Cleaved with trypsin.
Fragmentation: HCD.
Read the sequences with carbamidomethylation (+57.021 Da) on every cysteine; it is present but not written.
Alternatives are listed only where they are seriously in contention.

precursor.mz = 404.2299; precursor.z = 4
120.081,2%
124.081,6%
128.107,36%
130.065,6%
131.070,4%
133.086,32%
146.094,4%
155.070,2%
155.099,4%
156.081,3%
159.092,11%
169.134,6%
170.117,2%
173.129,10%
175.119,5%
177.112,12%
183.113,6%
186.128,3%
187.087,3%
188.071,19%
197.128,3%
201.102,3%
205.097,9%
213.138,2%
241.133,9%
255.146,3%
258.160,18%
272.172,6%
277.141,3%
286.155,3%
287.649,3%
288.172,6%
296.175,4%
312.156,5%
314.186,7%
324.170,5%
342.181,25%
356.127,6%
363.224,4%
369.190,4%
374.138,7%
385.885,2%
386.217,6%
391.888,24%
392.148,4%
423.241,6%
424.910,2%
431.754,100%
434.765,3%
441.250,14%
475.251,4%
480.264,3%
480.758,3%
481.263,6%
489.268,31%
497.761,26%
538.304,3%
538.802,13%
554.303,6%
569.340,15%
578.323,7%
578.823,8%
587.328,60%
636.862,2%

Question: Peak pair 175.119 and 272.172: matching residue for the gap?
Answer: A residue mass of 97.053, that of proline (P), matches the observed gap of 97.053.

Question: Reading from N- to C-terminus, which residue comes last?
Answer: The residue is arginine (R).

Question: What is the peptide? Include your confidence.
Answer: (+42.01)-IWVPVDHRPSLPR 0.99

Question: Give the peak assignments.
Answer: 175.119 -> y1; 272.172 -> y2; 569.340 -> y5; 363.224 -> y6^2; 431.754 -> y7^2; 288.172 -> y7^3; 489.268 -> y8^2; 538.802 -> y9^2; 587.328 -> y10^2; 391.888 -> y10^3; 636.862 -> y11^2; 424.910 -> y11^3; 342.181 -> b2; 441.250 -> b3; 538.304 -> b4; 255.146 -> y2-17; 480.264 -> y8-18^2; 480.758 -> y8-17^2; 578.323 -> y10-18^2; 324.170 -> b2-18; 423.241 -> b3-18; 128.107 -> a1; 314.186 -> a2; 169.134 -> internal-VP-28; 197.128 -> internal-VP; 258.160 -> internal-WV-28; 286.155 -> internal-WV; 312.156 -> internal-PVD; 159.092 -> imm. W; 578.823 -> y10-18^2 M+1

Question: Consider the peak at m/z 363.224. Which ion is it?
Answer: m/z: 363.224 | Ion: y6^2 | Description: the last 6 residues (RPSLPR), charge 2+

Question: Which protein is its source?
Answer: 6-phosphofructo-2-kinase/fructose-2,6-bisphosphatase 3 (PFKFB3, Q16875), residues 13 to 25.

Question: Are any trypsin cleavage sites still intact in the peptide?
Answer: None present.

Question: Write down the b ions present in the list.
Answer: b2, b3 and b4.